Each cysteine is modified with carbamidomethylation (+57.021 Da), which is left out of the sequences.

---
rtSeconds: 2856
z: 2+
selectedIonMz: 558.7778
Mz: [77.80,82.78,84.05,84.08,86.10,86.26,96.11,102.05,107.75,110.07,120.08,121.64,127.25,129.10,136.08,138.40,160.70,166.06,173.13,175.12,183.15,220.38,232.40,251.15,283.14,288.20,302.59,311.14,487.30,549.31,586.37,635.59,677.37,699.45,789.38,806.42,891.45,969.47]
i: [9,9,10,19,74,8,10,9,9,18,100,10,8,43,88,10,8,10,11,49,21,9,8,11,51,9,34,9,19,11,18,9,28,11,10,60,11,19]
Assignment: FYEQNFLR
Confidence in the match: 0.99
Mods: none | Calculated monoisotopic mass: 1115.5400 Da | Explained intensity: 61% | Cleavages seen: 6 of 7 | Species: Aspergillus brasiliensis | Neutral mass: 1115.541 Da
What each peak is:
- 120.08: imm F
- 136.08: imm Y
- 86.10: imm L/I
- 806.42: y_6
- 283.14: a_2
- 175.12: y_1
- 677.37: y_5
- 969.47: y_7
- 549.31: y_4
- 84.05: imm E-H2O
- 789.38: y_6-NH3
- 102.05: imm E
- 311.14: b_2
- 288.20: y_2

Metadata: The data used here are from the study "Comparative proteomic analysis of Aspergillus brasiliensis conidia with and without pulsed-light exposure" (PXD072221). Sample source (organism): Aspergillus brasiliensis CBS 101740. The sample: strain: CBS 101740; material: conidia; treatment: untreated control; dose: 0 J/cm2. The sample was digested using trypsin. Instrument | Q Exactive HF.